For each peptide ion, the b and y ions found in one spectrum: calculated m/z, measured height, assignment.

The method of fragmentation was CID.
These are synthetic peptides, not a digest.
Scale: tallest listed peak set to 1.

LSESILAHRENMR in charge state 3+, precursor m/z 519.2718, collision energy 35
175.119  0.019 y1
201.123  0.065 b2
275.126  0.018 y4^2+
306.159  0.003 y2
330.166  0.016 b3
353.177  0.018 y5^2+
417.198  0.019 b4
420.202  0.011 y3
421.706  0.062 y6^2+
426.235  0.014 b8^2+
457.225  0.095 y7^2+
504.285  0.079 b9^2+
513.767  0.293 y8^2+
530.282  0.006 b5
549.245  0.016 y4
568.807  0.016 b10^2+
570.309  0.131 y9^2+
613.825  0.429 y10^2+
643.366  0.026 b6
678.346  1.000 y11^2+
691.348  0.033 b12^2+
705.346  0.017 y5
714.403  0.061 b7
721.862  0.854 y12^2+
842.405  0.001 y6
851.462  0.013 b8
913.442  0.001 y7
1007.563  0.003 b9
1026.526  0.001 y8

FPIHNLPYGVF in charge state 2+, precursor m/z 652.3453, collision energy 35
245.128  0.002 b2
265.155  0.016 y2
305.161  0.001 b5^2+
322.176  0.010 y3
358.213  0.005 b3
410.229  0.002 b7^2+
473.743  0.008 y8^2+
485.239  0.011 y4
491.761  0.009 b8^2+
495.271  0.014 b4
520.272  0.199 b9^2+
530.285  0.005 y9^2+
569.806  1.000 b10^2+
578.811  0.015 y10^2+
582.292  0.209 y5
609.314  0.017 b5
695.376  0.017 y6
722.398  0.237 b6
809.419  0.008 y7
819.451  0.014 b7
946.478  0.008 y8
982.515  0.062 b8
1039.536  0.094 b9
1059.562  0.004 y9
1138.604  0.066 b10

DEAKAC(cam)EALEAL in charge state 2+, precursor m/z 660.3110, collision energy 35
203.139  0.049 y2
245.077  0.042 b2
316.114  0.032 b3
332.182  0.053 y3
338.142  0.001 b6^2+
402.663  0.002 b7^2+
438.182  0.014 b8^2+
444.209  0.073 b4
445.266  0.060 y4
494.724  0.084 b9^2+
502.758  0.012 y9^2+
515.246  0.071 b5
516.303  0.070 y5
538.276  0.138 y10^2+
559.245  0.350 b10^2+
594.764  1.000 b11^2+
602.798  0.046 y11^2+
645.345  0.043 y6
675.277  0.076 b6
804.319  0.100 b7
805.376  0.063 y7
875.356  0.142 b8
876.413  0.091 y8
988.440  0.261 b9
1004.508  0.031 y9
1075.545  0.085 y10
1117.483  0.301 b10
1188.520  0.050 b11
1204.588  0.001 y11

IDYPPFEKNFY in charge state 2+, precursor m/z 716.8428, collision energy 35
229.118  0.029 b2
329.150  0.061 y2
350.669  0.001 y5^2+
392.182  0.148 b3
424.203  0.002 y6^2+
443.193  0.025 y3
472.729  0.034 y7^2+
489.234  0.073 b4
521.256  0.731 y8^2+
552.772  0.028 b9^2+
571.287  0.091 y4
586.287  0.011 b5
626.306  1.000 b10^2+
660.301  0.009 y10^2+
700.330  0.066 y5
733.356  0.031 b6
847.398  0.015 y6
862.398  0.091 b7
944.451  0.280 y7
990.493  0.032 b8
1041.504  0.675 y8
1104.536  0.096 b9
1204.567  0.043 y9
1251.604  0.108 b10
1319.594  0.012 y10